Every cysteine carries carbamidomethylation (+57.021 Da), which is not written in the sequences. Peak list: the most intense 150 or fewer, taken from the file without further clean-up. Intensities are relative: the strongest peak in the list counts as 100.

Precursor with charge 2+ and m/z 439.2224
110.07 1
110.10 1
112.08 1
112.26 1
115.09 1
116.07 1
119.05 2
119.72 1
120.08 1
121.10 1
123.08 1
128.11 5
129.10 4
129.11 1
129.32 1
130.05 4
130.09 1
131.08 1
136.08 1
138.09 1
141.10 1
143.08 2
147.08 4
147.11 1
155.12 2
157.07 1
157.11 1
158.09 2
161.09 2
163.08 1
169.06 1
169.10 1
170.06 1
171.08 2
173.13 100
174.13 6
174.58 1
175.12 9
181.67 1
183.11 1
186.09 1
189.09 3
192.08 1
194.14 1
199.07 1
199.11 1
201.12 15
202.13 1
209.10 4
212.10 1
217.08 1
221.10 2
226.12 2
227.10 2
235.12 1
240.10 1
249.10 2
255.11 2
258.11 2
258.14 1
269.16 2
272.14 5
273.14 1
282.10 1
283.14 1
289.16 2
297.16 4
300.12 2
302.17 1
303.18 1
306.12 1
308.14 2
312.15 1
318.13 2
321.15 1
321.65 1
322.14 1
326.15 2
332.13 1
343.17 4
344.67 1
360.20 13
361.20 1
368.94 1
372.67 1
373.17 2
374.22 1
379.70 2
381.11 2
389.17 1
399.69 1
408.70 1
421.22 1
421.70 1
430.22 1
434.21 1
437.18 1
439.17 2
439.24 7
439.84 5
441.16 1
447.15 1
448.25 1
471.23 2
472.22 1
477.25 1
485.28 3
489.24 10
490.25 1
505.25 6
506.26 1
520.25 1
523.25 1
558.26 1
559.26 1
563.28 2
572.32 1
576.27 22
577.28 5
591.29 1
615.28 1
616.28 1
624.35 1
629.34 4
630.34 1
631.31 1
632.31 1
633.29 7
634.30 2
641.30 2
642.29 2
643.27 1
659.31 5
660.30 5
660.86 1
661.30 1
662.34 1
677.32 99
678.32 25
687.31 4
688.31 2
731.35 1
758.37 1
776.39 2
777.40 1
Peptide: TVTSEANR (very strong)
Modified residues: none | Elemental formula: C34H60N12O15 | Precursor error: +0.2 ppm | Explained intensity: 70% | Protein: Large ribosomal subunit protein bL17 (rplQ, P9WHD3) | Residues: 120-127 | Order taken from the database: none
Assigned peaks:
ion	m/z
a2	173.13
y6	677.32
y6 13C	678.32
y5	576.27
b2	201.12
y3	360.20
y4	489.24
y1	175.12
a2 13C	174.13
y6-18	659.31
y2-17	272.14
y6-17	660.30
y5 13C	577.28
y3-17	343.17
internal TS	189.09
y7	776.39
internal TS-18	171.08
y1-17	158.09
y2	289.16
internal TS-28	161.09
y7-18^2	379.70
internal TSE-18	300.12
y4-18	471.23
internal TSE	318.13
y3 13C	361.20
y4 13C	490.25
b2 13C	202.13
y5-18	558.26
prec-18^2	430.22
internal SE	217.08
b3	302.17
y4-17	472.22
y6-17 13C	661.30
internal TSEA	389.17
y7-18	758.37
y7 13C	777.40
b2-18	183.11
internal AN	186.09
internal SE-18	199.07
y2-17 13C	273.14
y1-18	157.11

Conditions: The biological source of the sample is Mycobacterium tuberculosis H37Rv. Peptides were produced with trypsin as the protease. Note that the instrument was Orbitrap Eclipse.